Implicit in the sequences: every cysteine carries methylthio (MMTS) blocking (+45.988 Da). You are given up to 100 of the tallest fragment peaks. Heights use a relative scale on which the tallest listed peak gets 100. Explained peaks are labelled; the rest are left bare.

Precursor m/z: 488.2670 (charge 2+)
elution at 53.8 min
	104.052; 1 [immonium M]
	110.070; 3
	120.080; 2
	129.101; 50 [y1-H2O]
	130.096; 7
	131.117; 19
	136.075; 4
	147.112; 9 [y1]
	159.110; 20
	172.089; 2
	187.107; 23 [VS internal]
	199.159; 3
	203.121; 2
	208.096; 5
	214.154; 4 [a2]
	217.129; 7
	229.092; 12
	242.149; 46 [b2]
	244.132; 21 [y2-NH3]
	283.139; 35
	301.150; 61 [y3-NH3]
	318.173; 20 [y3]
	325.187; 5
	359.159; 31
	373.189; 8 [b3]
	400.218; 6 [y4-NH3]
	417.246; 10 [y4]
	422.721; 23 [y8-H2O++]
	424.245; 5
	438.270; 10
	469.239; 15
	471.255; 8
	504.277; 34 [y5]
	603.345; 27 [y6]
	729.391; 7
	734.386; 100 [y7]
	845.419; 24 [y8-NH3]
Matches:
1. LQMVSVGNK (prob. 99%)
Mods: none
Calculated monoisotopic mass: 974.5219 Da
Mass error: -2.5 ppm
Share of listed intensity explained: 70%
Backbone bonds with an ion: 6 of 8
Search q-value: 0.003
Neutral mass: 974.519 Da
Residues the ladder does not order: L1-Q2, G7-N8

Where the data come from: Sampled organism(s): Paramecium triaurelia. Sample conditions: strain: 51; material: whole cells; time: about 1.5 h before onset of autogamy; extract: anti-FLAG immunoprecipitation. The proteins underwent trypsin digestion. Instrument | LTQ Orbitrap Elite.